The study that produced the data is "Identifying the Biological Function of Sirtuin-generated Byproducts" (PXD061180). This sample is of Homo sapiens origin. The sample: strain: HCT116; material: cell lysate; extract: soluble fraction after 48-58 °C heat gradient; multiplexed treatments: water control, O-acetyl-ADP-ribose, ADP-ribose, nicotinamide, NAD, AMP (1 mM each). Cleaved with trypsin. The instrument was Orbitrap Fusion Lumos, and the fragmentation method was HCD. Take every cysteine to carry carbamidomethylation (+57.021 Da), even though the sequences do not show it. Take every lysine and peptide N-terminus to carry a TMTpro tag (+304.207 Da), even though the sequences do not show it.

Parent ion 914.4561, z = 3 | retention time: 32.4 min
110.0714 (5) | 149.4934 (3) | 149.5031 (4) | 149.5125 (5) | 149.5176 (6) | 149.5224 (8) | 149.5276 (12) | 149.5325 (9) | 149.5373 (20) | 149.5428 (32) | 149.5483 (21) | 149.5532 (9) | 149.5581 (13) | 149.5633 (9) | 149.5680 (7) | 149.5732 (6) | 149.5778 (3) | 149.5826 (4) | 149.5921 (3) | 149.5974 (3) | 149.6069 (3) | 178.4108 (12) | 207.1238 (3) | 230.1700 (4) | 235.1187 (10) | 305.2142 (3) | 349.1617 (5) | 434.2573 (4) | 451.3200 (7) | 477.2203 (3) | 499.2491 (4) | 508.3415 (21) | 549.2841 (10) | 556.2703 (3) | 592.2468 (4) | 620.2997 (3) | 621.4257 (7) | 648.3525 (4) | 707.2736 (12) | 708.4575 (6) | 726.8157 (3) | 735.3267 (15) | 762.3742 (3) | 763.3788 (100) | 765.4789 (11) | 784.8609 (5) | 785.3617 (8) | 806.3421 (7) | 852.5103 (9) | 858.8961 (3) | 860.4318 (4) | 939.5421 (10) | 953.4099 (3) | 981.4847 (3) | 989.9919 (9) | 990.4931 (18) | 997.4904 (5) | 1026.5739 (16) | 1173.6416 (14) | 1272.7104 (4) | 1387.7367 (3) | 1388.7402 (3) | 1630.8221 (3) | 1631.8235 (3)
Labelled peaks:
immonium H	110.0714
internal-PH-CO	207.1238
internal-PH	235.1187
cleaved tag	305.2142
internal-PHN	349.1617
b1	434.2573
y1	451.3200
internal-PHNGA	477.2203
b6++	499.2491
y2	508.3415
b2	549.2841
b7++	556.2703
internal-PHNGAD	592.2468
b9++	620.2997
y3	621.4257
b3	648.3525
y4	708.4575
b11-NH3++	726.8157
b11++	735.3267
b4	763.3788
y5	765.4789
b12++	784.8609
b12++ isotope	785.3617
y6	852.5103
b5	860.4318
y7	939.5421
y17-NH3++	981.4847
y17++	989.9919
y17++ isotope	990.4931
b6	997.4904
y8	1026.5739
y9	1173.6416
y10	1272.7104
y11	1387.7367
y11 isotope	1388.7402
y14	1630.8221
y14 isotope	1631.8235
Suggested sequence: EDVDPHNGADDVFSSSGSLGK - 99%
PTMs: only the fixed ones | Chemical formula: C104[13C]14H183N27[15N]4O43 | Theoretical neutral mass: 2740.3437 Da | Precursor mass error: +1.0 ppm | Intensity explained: 61% | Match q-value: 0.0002 | Stretches of unproven order: G8-A9